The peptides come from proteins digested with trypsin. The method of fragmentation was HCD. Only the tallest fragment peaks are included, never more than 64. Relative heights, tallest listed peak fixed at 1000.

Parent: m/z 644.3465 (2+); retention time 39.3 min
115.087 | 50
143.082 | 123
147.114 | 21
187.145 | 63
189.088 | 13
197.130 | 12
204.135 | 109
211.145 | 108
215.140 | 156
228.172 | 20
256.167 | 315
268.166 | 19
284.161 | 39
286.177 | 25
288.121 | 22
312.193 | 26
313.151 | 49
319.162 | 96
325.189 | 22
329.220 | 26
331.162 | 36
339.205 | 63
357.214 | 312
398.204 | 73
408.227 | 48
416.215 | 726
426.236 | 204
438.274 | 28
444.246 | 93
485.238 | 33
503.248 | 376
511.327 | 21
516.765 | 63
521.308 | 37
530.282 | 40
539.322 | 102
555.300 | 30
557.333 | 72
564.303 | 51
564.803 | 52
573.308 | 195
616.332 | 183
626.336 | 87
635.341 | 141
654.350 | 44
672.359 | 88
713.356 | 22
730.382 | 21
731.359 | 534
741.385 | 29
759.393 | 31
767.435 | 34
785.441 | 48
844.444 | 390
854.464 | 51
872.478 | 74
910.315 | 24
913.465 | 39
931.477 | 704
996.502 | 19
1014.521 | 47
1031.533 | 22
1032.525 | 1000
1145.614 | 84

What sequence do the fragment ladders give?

Precursor neutral mass is 1286.678 Da (m/z 644.3465, charge state 2+).

y series, C-terminal residue first, counted from water plus a proton (19.018):
y1 147.114: +128.096 = K
y2 204.135: +57.021 = G
y3 319.162: +115.027 = tentatively D
y4 416.215: +97.053 = P
y5 503.248: +87.033 = S
y6 616.332: +113.084 = L/I
y7 731.359: +115.027 = D
y8 844.444: +113.085 = L/I
y9 931.477: +87.033 = S
y10 1032.525: +101.048 = T
y11 1145.614: +113.089 = L/I
MH+ minus the last y ion: 142.07 = tentatively A + A

b series, read from the N-terminus, starting from a proton (1.007):
b2 143.082: +142.075 = tentatively A + A
b3 256.167: +113.085 = L/I
b4 357.214: +101.047 = T
b5 444.246: +87.032 = S
b6 557.333: +113.087 = L/I
b7 672.359: +115.026 = D
b8 785.441: +113.082 = L/I
b9 872.478: +87.037 = S

Reading, N- to C-terminus: {142.075}LTSLDLSP{115.027}GK (unresolved stretches are given as masses). L is written for L/I.

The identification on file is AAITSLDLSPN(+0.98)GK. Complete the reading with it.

The gap of 142.075 is AA, calculated 142.074.
The gap of 115.027 is N(+0.98), calculated 115.027.
Its calculated mass is 1286.672 Da, and the precursor gives 1286.678.

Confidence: 99%
Peak annotations: y1 = 147.11 | y2 = 204.14 | y3 = 319.16 | y4 = 416.22 | y5 = 503.25 | y6 = 616.33 | y7 = 731.36 | y8 = 844.44 | y9 = 931.48 | y10 = 1032.53 | y10++ = 516.77 | y11 = 1145.61 | y11++ = 573.31 | b2 = 143.08 | b3 = 256.17 | b4 = 357.21 | b5 = 444.25 | b6 = 557.33 | b7 = 672.36 | b8 = 785.44 | b9 = 872.48 | y4-H2O = 398.20 | y5-H2O = 485.24 | y7-H2O = 713.36 | y9-H2O = 913.47 | y10-H2O = 1014.52 | y11-H2O++ = 564.30 | b4-H2O = 339.21 | b5-H2O = 426.24 | b6-H2O = 539.32 | b7-H2O = 654.35 | b8-H2O = 767.44 | b9-H2O = 854.46 | a2 = 115.09 | a3 = 228.17 | a4 = 329.22 | precursor-H2O++ = 635.34 | int(IT-CO) = 187.15 | int(TS) = 189.09 | int(IT-H2O) = 197.13 | int(IT) = 215.14 | int(AIT-H2O) = 268.17 | int(AIT) = 286.18 | y11-H2O++ M+1 = 564.80